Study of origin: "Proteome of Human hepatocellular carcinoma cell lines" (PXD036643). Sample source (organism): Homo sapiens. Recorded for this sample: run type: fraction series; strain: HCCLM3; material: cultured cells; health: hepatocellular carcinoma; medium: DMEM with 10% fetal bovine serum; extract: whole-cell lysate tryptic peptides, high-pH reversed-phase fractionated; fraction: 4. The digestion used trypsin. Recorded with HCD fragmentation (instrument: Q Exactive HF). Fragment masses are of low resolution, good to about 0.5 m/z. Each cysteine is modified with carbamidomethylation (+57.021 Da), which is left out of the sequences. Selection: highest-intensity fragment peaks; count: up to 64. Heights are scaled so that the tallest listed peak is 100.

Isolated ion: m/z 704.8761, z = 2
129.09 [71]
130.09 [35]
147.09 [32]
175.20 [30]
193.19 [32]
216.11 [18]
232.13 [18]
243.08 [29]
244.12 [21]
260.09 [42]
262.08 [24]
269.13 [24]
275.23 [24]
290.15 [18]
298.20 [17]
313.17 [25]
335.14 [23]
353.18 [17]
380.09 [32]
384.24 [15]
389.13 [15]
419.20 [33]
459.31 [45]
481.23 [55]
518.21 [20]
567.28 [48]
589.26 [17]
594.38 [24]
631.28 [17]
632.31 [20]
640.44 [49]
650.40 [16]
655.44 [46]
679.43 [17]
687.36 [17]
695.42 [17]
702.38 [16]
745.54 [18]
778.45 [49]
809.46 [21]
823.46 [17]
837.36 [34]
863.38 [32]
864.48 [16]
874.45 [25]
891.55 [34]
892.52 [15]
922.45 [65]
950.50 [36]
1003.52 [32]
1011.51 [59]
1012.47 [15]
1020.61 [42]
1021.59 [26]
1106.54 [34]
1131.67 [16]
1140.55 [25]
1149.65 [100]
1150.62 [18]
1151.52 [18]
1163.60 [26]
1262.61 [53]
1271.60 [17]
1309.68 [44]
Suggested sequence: unknown
Observed mass: 1407.738 Da